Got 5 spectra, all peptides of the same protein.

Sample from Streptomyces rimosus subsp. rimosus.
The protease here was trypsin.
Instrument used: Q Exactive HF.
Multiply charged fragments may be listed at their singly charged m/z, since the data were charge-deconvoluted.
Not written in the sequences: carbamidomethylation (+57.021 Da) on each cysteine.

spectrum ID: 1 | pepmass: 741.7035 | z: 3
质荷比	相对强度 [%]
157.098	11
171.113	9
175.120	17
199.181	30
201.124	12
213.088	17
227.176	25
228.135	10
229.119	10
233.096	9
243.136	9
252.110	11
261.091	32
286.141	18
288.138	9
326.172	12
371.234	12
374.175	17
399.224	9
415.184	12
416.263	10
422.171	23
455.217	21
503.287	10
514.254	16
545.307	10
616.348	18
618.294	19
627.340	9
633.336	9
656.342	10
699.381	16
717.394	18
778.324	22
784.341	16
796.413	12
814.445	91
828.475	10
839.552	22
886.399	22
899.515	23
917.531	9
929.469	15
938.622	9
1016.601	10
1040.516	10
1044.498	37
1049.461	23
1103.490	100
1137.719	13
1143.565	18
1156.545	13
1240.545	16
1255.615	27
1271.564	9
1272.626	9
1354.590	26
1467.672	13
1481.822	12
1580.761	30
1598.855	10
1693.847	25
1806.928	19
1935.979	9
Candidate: GVMELLLINHPLDCPVCDK [confident, 99%]
Marked peaks: {"422.171": "y3", "618.294": "y5", "778.324": "y6", "1103.490": "y9", "1240.545": "y10", "1354.590": "y11", "1467.672": "y12", "1580.761": "y13", "1693.847": "y14", "1806.928": "y15", "1935.979": "y16", "157.098": "b2", "288.138": "b3", "326.172": "internal-PLD", "374.175": "internal-MEL"}

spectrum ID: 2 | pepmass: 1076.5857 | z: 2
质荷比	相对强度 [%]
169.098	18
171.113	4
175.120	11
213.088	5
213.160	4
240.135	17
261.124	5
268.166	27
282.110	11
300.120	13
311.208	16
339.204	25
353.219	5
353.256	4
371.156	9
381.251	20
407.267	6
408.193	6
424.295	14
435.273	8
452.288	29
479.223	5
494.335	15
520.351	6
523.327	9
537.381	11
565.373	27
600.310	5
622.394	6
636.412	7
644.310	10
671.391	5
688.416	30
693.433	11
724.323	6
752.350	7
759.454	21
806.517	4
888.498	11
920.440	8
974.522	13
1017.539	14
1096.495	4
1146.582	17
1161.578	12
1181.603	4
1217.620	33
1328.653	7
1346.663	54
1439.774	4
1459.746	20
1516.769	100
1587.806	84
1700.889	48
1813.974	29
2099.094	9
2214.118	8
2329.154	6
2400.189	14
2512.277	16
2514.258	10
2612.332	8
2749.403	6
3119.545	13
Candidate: APAVLLAGIEAEEEAPGVFLR [confident, 99%]
Marked peaks: {"175.120": "y1", "435.273": "y3", "688.416": "y6", "759.454": "y7", "888.498": "y8", "1017.539": "y9", "1146.582": "y10", "1217.620": "y11", "1346.663": "y12", "1459.746": "y13", "1516.769": "y14", "1587.806": "y15", "1700.889": "y16", "1813.974": "y17", "169.098": "b2", "240.135": "b3", "339.204": "b4", "452.288": "b5", "565.373": "b6", "636.412": "b7", "693.433": "b8", "806.517": "b9", "671.391": "y6-NH3", "600.310": "y11-H2O(2+)", "1328.653": "y12-H2O", "311.208": "a4", "424.295": "a5", "537.381": "a6", "171.113": "internal-AV", "213.160": "internal-VL", "268.166": "internal-PAV", "381.251": "internal-PAVL", "494.335": "internal-PAVLL"}

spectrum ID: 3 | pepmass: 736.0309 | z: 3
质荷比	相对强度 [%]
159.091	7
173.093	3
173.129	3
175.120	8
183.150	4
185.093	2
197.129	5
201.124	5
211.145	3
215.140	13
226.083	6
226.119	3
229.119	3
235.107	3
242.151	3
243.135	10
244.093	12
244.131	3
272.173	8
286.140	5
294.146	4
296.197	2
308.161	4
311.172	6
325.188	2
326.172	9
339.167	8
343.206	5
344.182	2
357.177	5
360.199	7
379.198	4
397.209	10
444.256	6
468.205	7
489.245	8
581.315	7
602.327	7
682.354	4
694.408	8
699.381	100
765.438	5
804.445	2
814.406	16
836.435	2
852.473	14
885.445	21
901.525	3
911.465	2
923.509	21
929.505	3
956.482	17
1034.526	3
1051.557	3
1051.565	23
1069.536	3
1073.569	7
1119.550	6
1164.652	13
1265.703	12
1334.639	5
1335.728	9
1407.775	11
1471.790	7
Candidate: ELTALGTWGGTYAADPLEQGR [confident, 99%]
Marked peaks: {"175.120": "y1", "360.199": "y3", "489.245": "y4", "602.327": "y5", "699.381": "y6", "814.406": "y7", "885.445": "y8", "956.482": "y9", "1119.550": "y10", "1334.639": "y13", "243.135": "b2", "344.182": "b3", "682.354": "y6-NH3", "326.172": "b3-H2O", "397.209": "b4-H2O", "911.465": "b9-H2O", "1069.536": "b11-H2O", "215.140": "a2", "173.093": "internal-TA", "183.150": "internal-PL-CO", "211.145": "internal-PL", "235.107": "internal-YA", "242.151": "internal-ALG", "159.091": "imm(W)"}

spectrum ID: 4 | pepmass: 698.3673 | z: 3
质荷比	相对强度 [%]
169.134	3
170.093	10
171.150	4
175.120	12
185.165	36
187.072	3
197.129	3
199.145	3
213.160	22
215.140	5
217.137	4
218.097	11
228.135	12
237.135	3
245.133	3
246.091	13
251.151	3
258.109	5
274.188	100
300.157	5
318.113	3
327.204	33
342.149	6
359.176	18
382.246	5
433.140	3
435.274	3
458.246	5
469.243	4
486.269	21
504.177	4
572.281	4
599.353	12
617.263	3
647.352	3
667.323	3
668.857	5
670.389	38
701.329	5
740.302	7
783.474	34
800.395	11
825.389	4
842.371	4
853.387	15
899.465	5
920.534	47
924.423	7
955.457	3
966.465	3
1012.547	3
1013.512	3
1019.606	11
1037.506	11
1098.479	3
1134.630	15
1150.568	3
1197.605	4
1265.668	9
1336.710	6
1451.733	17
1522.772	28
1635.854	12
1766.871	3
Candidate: VLNMLADAMDVHLALPDVR [confident, 99%]
Marked peaks: {"175.120": "y1", "274.188": "y2", "486.269": "y4", "599.353": "y5", "670.389": "y6", "783.474": "y7", "920.534": "y8", "1019.606": "y9", "1134.630": "y10", "1265.668": "y11", "1336.710": "y12", "668.857": "y12(2+)", "1451.733": "y13", "1522.772": "y14", "1635.854": "y15", "213.160": "b2", "327.204": "b3", "458.246": "b4", "469.243": "y4-NH3", "185.165": "a2", "187.072": "internal-AD", "217.137": "internal-ML-CO", "218.097": "internal-NM-CO", "228.135": "internal-LN", "237.135": "internal-VH", "245.133": "internal-ML", "246.091": "internal-NM", "251.151": "internal-HL", "258.109": "internal-ADA", "300.157": "internal-LAD", "318.113": "internal-DAM", "359.176": "internal-LNM", "433.140": "internal-DAMD", "435.274": "internal-HLAL"}

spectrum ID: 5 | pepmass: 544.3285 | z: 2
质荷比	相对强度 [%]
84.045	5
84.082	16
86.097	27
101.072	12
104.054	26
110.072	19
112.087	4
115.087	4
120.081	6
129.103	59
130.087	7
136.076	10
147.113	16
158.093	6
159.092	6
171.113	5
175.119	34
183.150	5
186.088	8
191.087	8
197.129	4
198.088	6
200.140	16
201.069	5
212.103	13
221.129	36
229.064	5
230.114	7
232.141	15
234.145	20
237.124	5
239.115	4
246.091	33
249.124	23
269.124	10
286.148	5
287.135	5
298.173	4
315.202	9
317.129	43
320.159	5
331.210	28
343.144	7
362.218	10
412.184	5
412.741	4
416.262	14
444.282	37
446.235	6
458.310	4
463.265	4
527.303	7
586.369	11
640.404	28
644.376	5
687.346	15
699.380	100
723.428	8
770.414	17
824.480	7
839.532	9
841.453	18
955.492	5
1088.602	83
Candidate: TFAKPVPISK [confident, 99%]
Marked peaks: {"147.113": "y1", "234.145": "y2", "444.282": "y4", "640.404": "y6", "839.532": "y8", "249.124": "b2", "320.159": "b3", "644.376": "b6", "129.103": "y1-H2O", "130.087": "y1-NH3", "527.303": "b5-H2O", "362.218": "b7-H2O(2+)", "221.129": "a2", "84.082": "imm(K-NH3)", "86.097": "imm(L/I)", "120.081": "imm(F)"}

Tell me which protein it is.
NADH-quinone oxidoreductase (nqo5, A0ABY3Z3B9).

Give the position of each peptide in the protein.
GVMELLLINHPLDCPVCDK (107-125), TFAKPVPISK (151-160), APAVLLAGIEAEEEAPGVFLR (400-420), VLNMLADAMDVHLALPDVR (689-707), ELTALGTWGGTYAADPLEQGR (712-732).

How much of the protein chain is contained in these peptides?
90 of 854 residues, which is 11%.